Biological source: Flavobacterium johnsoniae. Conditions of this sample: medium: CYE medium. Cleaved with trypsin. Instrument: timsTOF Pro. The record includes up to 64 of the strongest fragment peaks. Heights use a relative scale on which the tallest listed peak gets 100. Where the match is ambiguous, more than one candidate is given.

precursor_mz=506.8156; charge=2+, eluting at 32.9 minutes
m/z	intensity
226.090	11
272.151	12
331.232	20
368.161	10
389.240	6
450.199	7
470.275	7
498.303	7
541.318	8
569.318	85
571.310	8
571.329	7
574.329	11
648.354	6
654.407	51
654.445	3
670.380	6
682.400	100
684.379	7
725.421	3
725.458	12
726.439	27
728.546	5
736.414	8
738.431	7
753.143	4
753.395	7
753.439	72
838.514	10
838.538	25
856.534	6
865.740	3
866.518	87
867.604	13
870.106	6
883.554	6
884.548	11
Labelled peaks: {"331.232": "y3 +ALK", "856.534": "y8", "569.318": "b5", "682.400": "b6 +L", "753.439": "b7 +A", "866.518": "b8 +L", "725.458": "y7-NH3", "368.161": "b3-NH3", "736.414": "b7-NH3", "541.318": "a5", "654.407": "a6", "498.303": "prec-NH3++"}
Sequence: RNNLALALK (confidence 95%)
Explained intensity: 68%
Bond coverage: 5 of 8
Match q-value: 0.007
Order not fixed by the main ion series: N2-A5